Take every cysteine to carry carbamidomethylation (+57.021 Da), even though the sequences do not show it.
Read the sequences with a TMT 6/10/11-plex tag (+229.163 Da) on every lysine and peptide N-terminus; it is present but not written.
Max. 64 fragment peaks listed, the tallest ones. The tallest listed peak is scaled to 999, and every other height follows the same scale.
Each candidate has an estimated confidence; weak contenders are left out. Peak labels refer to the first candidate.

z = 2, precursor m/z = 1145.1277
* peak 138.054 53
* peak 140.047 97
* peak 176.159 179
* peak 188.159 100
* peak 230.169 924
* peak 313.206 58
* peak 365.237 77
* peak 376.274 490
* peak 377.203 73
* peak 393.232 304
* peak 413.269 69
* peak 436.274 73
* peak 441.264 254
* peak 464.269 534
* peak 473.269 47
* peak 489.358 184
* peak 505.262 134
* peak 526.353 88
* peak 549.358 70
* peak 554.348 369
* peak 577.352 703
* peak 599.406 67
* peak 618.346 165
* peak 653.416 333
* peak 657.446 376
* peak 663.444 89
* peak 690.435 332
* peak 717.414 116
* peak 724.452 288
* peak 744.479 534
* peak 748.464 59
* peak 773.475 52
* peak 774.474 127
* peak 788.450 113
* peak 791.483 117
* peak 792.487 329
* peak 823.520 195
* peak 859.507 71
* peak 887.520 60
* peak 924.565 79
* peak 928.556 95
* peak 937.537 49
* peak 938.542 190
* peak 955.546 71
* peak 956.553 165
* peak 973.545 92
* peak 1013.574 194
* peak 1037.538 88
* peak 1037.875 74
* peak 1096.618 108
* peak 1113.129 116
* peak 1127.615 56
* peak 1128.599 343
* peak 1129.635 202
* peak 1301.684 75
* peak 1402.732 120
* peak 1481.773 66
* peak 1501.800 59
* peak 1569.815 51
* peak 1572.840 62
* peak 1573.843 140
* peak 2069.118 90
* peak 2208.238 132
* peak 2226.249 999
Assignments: 230.169 whole tag | 376.274 y1 | 377.203 b1 | 441.264 b3-64 | 489.358 y2 | 505.262 b3 | 554.348 b4-64 | 618.346 b4 | 653.416 b5-64 | 657.446 y4 | 717.414 b5 | 724.452 b6-64 | 744.479 y5 | 788.450 b6 | 823.520 b7-64 | 859.507 y6 | 887.520 b7 | 924.565 b8-64 | 955.546 y7-18 | 973.545 y7 | 1096.618 b10-64 | 1113.129 precursor-64^2 | 1129.635 y9 | 1301.684 y11 | 1402.732 y12 | 1481.773 b14-64 | 1501.800 y13 | 1572.840 y14
Proposed peptide: M[+15.9949]GAIVAVTGDGVNDSPALK 99%
PTMs: oxidation on M1
Explained intensity: 48%
Backbone bonds with an ion: 14 of 18
Protein: Sodium/potassium-transporting ATPase subunit alpha (NEMVEDRAFT_v1g186331, A7S6M1)
Stretches of unproven order: G2-A3, G9-D10, G11-V12, P16-A17

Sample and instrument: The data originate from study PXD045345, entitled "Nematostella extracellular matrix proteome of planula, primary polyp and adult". Sample source (organism): Nematostella vectensis. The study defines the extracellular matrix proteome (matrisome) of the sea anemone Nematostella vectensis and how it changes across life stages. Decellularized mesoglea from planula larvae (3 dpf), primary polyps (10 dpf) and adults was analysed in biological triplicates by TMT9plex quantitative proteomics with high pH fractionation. Sample conditions: material: decellularized mesoglea (extracellular matrix). The peptides result from digestion with trypsin. Measurements were performed with Q Exactive as the instrument.